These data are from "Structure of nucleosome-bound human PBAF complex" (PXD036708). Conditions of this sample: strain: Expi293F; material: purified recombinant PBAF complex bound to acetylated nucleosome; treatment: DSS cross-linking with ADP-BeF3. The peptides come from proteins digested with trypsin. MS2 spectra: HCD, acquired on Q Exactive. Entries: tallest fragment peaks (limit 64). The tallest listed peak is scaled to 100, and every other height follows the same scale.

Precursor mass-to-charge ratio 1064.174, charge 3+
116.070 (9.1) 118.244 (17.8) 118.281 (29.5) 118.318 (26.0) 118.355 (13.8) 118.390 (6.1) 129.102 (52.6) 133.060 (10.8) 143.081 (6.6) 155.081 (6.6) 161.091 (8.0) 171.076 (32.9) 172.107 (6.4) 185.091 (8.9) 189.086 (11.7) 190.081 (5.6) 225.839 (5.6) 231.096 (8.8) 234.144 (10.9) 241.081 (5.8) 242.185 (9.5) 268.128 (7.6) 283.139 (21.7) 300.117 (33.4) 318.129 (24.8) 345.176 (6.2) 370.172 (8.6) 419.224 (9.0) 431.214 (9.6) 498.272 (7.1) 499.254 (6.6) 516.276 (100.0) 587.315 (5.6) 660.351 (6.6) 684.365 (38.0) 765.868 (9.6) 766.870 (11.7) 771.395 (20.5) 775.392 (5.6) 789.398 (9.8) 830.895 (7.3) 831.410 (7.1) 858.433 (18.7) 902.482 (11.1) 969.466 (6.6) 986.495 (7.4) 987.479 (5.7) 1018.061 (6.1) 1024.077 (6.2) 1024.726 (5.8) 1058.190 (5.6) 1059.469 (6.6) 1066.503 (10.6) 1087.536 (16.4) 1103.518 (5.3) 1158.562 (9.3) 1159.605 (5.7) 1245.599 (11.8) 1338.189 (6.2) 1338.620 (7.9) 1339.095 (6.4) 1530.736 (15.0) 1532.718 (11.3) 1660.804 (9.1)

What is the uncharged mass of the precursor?
By the relation M = (m/z − 1.00728) × 3, M is 3189.500 Da.

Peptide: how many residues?
It contains 30 residues.

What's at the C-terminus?
The residue is lysine (K).

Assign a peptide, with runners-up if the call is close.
{"STELKTEIKEEEDQPSTSATQSSPAPGQSK": "99%"}

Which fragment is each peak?
234.144 -> y2 | 419.224 -> y4 | 516.276 -> y5 | 587.315 -> y6 | 684.365 -> y7 | 771.395 -> y8 | 858.433 -> y9 | 986.495 -> y10 | 1087.536 -> y11 | 1158.562 -> y12 | 1245.599 -> y13 | 1530.736 -> y16 | 765.868 -> y16^2+ | 189.086 -> b2 | 318.129 -> b3 | 431.214 -> b4 | 660.351 -> b6 | 789.398 -> b7 | 902.482 -> b8 | 1159.605 -> b10 | 1532.718 -> b13 | 766.870 -> b13^2+ | 1660.804 -> b14 | 830.895 -> b14^2+ | 129.102 -> y1-18 | 345.176 -> y3-17 | 498.272 -> y5-18 | 499.254 -> y5-17 | 969.466 -> y10-17 | 171.076 -> b2-18 | 300.117 -> b3-18 | 161.091 -> a2 | 1058.190 -> parent-18^3+ | 155.081 -> int(PG) | 185.091 -> int(PS) | 231.096 -> int(TE) | 242.185 -> int(LK) | 283.139 -> int(PGQ) | 370.172 -> int(PGQS)

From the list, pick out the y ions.
y2, y4, y5, y6, y7, y8, y9, y10, y11, y12, y13 and y16.

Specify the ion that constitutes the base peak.
Identity of m/z 516.276: y5 - the last 5 residues (PGQSK), charge 1+.

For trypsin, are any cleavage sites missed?
The missed-cleavage count is 2, with no cut after K5 and K9.